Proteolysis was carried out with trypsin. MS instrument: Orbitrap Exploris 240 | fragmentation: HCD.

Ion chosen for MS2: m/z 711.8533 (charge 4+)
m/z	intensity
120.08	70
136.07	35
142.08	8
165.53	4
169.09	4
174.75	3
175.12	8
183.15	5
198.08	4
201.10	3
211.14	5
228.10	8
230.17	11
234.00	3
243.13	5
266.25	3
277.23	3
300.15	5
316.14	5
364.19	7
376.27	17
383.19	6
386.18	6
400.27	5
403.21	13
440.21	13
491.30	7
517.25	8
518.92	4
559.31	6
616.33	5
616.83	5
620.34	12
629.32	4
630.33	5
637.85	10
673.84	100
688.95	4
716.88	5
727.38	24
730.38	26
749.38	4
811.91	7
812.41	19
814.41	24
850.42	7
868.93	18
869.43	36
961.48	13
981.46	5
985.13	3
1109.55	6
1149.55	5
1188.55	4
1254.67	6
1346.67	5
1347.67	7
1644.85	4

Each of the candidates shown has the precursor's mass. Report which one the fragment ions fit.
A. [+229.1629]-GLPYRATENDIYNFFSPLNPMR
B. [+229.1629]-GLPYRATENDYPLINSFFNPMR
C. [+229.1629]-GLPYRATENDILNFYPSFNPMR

Choice A ([+229.1629]-GLPYRATENDIYNFFSPLNPMR). Series b and y, matched ions: 16 for A, 8 for B and 9 for C.

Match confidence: confident, 99%
Assignments: 120.08 (F immonium), 136.07 (Y immonium), 175.12 (y1+), 183.15 (int(LP-CO)), 211.14 (int(LP)), 230.17 (intact tag), 364.19 (y6++), 386.18 (y3-NH3+), 400.27 (b2+), 403.21 (y3+), 517.25 (y4+), 559.31 (b8++), 616.33 (b9++), 616.83 (b9++ iso1), 630.33 (y5+), 673.84 (b10++), 727.38 (y6+), 730.38 (b11++), 811.91 (b12++), 814.41 (y7+), 868.93 (b13++), 869.43 (b13++ iso1), 961.48 (y8+), 1346.67 (b10+), 1347.67 (b10+ iso1)